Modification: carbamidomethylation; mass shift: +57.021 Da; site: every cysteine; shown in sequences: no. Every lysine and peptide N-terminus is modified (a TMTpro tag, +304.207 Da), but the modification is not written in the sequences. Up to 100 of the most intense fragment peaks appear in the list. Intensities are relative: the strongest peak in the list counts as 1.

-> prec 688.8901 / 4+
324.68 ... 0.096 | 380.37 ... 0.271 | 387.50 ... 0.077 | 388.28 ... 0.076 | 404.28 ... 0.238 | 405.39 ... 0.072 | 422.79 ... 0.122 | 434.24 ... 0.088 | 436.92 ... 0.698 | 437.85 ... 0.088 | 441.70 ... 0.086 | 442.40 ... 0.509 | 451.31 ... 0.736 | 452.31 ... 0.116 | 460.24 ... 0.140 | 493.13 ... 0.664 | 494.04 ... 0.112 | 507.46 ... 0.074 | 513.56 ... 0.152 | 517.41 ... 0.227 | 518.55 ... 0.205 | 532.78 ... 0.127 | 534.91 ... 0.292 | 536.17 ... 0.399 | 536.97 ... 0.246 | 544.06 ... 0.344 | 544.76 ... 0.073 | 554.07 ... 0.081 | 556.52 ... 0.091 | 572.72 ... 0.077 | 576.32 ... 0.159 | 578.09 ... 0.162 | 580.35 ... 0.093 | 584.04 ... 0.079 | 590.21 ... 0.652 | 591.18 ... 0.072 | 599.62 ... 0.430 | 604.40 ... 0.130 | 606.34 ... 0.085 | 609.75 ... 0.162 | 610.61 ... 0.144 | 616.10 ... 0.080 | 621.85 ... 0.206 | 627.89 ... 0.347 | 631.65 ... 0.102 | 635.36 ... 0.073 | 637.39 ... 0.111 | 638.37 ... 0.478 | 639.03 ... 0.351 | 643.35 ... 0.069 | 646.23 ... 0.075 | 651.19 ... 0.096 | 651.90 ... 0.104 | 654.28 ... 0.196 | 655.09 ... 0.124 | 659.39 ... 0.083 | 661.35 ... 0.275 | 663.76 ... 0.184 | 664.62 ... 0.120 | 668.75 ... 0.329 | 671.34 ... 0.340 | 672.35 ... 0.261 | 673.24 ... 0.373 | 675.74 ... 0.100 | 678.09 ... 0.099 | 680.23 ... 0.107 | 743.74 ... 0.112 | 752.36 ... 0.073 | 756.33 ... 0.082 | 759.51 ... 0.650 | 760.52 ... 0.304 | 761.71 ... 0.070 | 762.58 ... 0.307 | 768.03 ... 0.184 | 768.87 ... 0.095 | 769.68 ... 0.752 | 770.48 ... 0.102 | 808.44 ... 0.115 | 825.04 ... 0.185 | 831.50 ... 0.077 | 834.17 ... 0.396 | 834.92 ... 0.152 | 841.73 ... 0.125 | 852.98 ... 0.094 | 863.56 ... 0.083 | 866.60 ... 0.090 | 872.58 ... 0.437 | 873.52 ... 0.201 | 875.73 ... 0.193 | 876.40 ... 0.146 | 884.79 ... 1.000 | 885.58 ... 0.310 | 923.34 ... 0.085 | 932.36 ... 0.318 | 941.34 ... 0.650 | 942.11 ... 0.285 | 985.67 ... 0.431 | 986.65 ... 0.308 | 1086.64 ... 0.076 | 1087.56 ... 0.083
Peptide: VINQILTEM(+15.99)DGM(+15.99)STKK (very strong, 99%)
Modified residues: oxidation on M9 and oxidation on M12 | Mass error: -0.7 ppm | Share of listed intensity explained: 38% | Bonds covered: 10 of 15 | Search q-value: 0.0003 | Measured neutral mass: 2751.531 Da | Order taken from the database: N3-Q4, M9-G11, S13-K15
Annotated peaks: [(404.28, "b1"), (405.39, "b1 M+1"), (451.31, "y1"), (452.31, "y1 M+1"), (517.41, "b2"), (590.21, "y10^3"), (599.62, "b8-H2O^2"), (627.89, "y11^3"), (759.51, "b4"), (760.52, "b4 M+1"), (768.03, "b11^2"), (769.68, "y8^2"), (834.17, "y9^2"), (841.73, "b12^2"), (872.58, "b5"), (873.52, "b5 M+1"), (884.79, "y10^2 or b13^2"), (941.34, "y11^2"), (985.67, "b6"), (986.65, "b6 M+1"), (1086.64, "b7")]

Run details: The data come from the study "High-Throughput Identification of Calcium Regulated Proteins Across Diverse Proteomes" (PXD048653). In terms of species, the sample is from Homo sapiens. Recorded for this sample: strain: HEK293T; material: cell lysate, soluble fraction after heating; treatment: thermal gradient 42-62 °C (PISA); fraction: 3. The digesting enzyme was trypsin. Fragmentation by CID; spectra measured on Orbitrap Eclipse. Fragment m/z values are accurate only to about 0.5.